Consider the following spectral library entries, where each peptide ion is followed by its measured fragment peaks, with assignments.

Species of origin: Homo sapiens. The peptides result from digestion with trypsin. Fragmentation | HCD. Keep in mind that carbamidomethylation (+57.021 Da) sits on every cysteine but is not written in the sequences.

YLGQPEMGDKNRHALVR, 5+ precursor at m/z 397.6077
110.071 (715) <Imm-H>
119.049 (619)
120.081 (818)
129.102 (1455)
130.086 (561)
136.075 (8354) <Imm-Y>
147.112 (744)
167.081 (790)
169.060 (659)
175.119 (1860) <y1>
186.087 (646) <int. GQ>
199.107 (1385) <int. PE-CO>
207.112 (571)
217.623 (547)
227.102 (1387) <int. PE>
231.113 (544)
237.989 (1704)
249.159 (7914) <a2>
257.636 (989)
274.186 (805) <y2>
277.154 (3501) <b2>
281.979 (3110)
295.011 (3813)
295.994 (501)
298.188 (579) <y5²⁺>
305.990 (9999)
319.159 (864)
326.197 (649)
331.871 (1285) <y8³⁺>
334.176 (1245) <b3>
351.203 (753)
357.630 (480)
359.203 (649)
376.948 (713)
381.451 (2383)
381.703 (1849)
383.216 (498)
383.549 (532)
387.269 (1118) <y3>
389.222 (3481) <y10³⁺>
432.902 (6005) <y11³⁺>
433.758 (883)
458.306 (1866) <y4>
459.225 (837)
462.232 (1492) <b4>
463.907 (471)
464.241 (1100)
469.913 (6572)
475.916 (879) <y12³⁺>
496.260 (1902)
496.928 (924)
497.307 (3823) <y8²⁺>
508.267 (2536) <y13³⁺>
539.276 (701)
545.277 (1221)
554.818 (586) <y9²⁺>
558.283 (629)
574.817 (614) <y10-NH3²⁺>
583.329 (6572) <y10²⁺>
595.365 (1041) <y5>
648.848 (2458) <y11²⁺>
704.364 (658) <y12-H2O²⁺>
704.859 (756) <y12-NH3²⁺>
713.369 (1431) <y12²⁺>
Confidence: 99%

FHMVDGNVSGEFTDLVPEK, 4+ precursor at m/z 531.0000
102.055 (1328) <Imm-E>
103.054 (372)
110.071 (1449) <Imm-H>
120.081 (7319) <Imm-F>
129.102 (1243) <y1-H2O>
130.086 (992) <y1-NH3>
133.043 (492)
136.075 (669)
137.103 (330)
137.116 (521)
143.117 (347)
145.061 (818) <int. SG>
147.112 (2614) <y1>
157.133 (603)
159.076 (388) <int. GE-CO>
159.112 (331)
165.102 (412)
169.133 (433) <int. VP-CO>
175.118 (327)
185.127 (751)
185.164 (659)
187.071 (947) <int. GE>
187.107 (620) <y3²⁺>
197.128 (490) <int. VP>
199.107 (1223) <int. PE-CO>
201.123 (1135) <int. DL-CO>
217.081 (445) <int. TD>
221.128 (589) <int. FT-CO>
226.118 (359)
227.102 (2090) <int. PE>
228.133 (341)
229.118 (644) <int. DL>
231.112 (732) <int. FT-H2O>
239.113 (421)
240.133 (379)
245.112 (409)
249.123 (673) <int. FT>
257.138 (376) <a2>
258.144 (1252) <y2-H2O>
261.155 (381)
268.107 (460)
274.103 (877) <int. SGE>
276.154 (1149) <y2>
285.133 (2585) <b2>
330.165 (396) <int. TDL>
337.185 (340)
346.140 (483) <int. MVD>
355.196 (388) <y3-H2O>
364.148 (442) <int. FTD>
373.207 (9999) <y3>
416.173 (1782) <b3>
440.249 (365)
472.275 (1378) <y4>
515.242 (727) <b4>
585.359 (575) <y5>
630.268 (774) <b5>
687.287 (516) <b6>
698.351 (933)
700.387 (1006) <y6>
801.331 (2734) <b7>
801.431 (574) <y7>
900.393 (586) <b8>
1156.468 (375) <b11-NH3>
1173.493 (560) <b11>
Confidence: 90%

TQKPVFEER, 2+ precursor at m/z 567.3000
119.082 (729)
129.103 (3220)
129.112 (234)
175.119 (215) <y1>
176.666 (122)
195.076 (351)
197.128 (170) <int. PV>
202.119 (129) <a2>
203.104 (139)
203.458 (131)
212.103 (154) <b2-H2O>
230.114 (1477) <b2>
240.134 (808)
246.109 (805)
274.702 (127)
284.010 (372)
296.386 (164)
304.161 (679) <y2>
341.184 (155) <b3-NH3>
351.141 (145)
354.916 (129)
366.039 (165)
388.703 (294) <y6²⁺>
444.237 (230) <y7-NH3²⁺>
452.747 (980) <y7²⁺>
464.960 (328)
478.971 (280)
486.292 (299)
496.991 (289)
506.970 (174)
507.972 (193)
580.273 (340) <y4>
679.340 (219) <y5>
753.578 (213)
776.394 (9999) <y6>
904.490 (1826) <y7>
967.474 (185)
1105.185 (189)
Confidence: 99%

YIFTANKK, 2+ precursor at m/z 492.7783
110.071 (561)
119.049 (126)
120.080 (815) <Imm-F>
129.065 (123)
129.102 (1445) <y1-H2O>
130.086 (189) <y1-NH3>
136.065 (207)
136.075 (6274) <Imm-Y>
147.112 (483) <y1>
155.081 (104)
175.119 (517)
185.164 (194)
199.107 (103)
204.137 (120)
226.118 (532)
243.145 (453) <int. NK>
249.159 (9999) <a2>
261.153 (141)
262.138 (105)
275.208 (537) <y2>
277.154 (1722) <b2>
292.623 (108)
297.155 (249)
320.164 (122)
354.702 (509) <y6²⁺>
359.139 (238)
382.174 (121)
389.248 (265) <y3>
404.884 (234)
411.241 (123) <y7²⁺>
434.200 (175) <int. FTAN>
460.287 (1111) <y4>
461.210 (186)
461.773 (137)
475.243 (154)
507.711 (282)
508.206 (450)
545.270 (246)
561.334 (2240) <y5>
600.248 (606)
600.378 (160)
673.367 (229)
690.388 (607) <y6-H2O>
691.383 (795)
708.402 (8144) <y6>
821.485 (745) <y7>
867.463 (200)
Confidence: 99%

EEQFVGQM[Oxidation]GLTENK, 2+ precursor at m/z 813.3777
110.071 (786)
120.081 (1322) <Imm-F>
129.066 (588)
129.102 (1865) <y1-H2O>
130.086 (558) <y1-NH3>
136.076 (601)
147.113 (1279) <y1>
173.129 (652)
175.119 (1457)
195.076 (635)
213.087 (904)
219.149 (738)
226.119 (629)
231.097 (2389) <a2>
231.113 (1055)
240.098 (1092) <int. EQ-H2O>
241.081 (3069) <b2-H2O>
244.129 (765) <y2-NH3>
248.140 (969) <int. QF-CO>
258.108 (1833) <int. EQ>
259.092 (1131) <b2>
261.155 (2162) <y2>
276.119 (680)
276.134 (1317) <int. QF>
318.148 (534) <int. M[Oxidation]GL>
339.165 (445)
341.145 (799)
351.130 (472)
355.160 (457)
358.176 (622)
369.140 (9999) <b3-H2O>
372.187 (1432) <y3-H2O>
387.150 (4794) <b3>
390.144 (590) <int. GQM[Oxidation]G>
390.198 (819) <y3>
419.195 (552) <int. M[Oxidation]GLT>
475.230 (507)
491.245 (3723) <y4>
503.229 (528)
506.223 (736) <a4>
516.206 (1832) <b4-H2O>
534.219 (1454) <b4>
604.326 (532) <y5>
624.310 (1097)
639.257 (472)
661.351 (2544) <y6>
704.365 (484)
716.400 (622)
744.383 (1004) <y7-CH4SO>
787.444 (509)
804.907 (642)
808.382 (1059) <y7>
855.422 (544)
909.436 (690)
911.447 (504)
912.431 (509)
919.410 (491) <y8-NH3>
929.468 (4126) <y9-CH4SO>
993.465 (4929) <y9>
1001.529 (549)
1028.536 (2079) <y10-CH4SO>
1092.530 (1891) <y10>
1175.602 (1472) <y11-CH4SO>
1239.594 (1266) <y11>
Confidence: 99%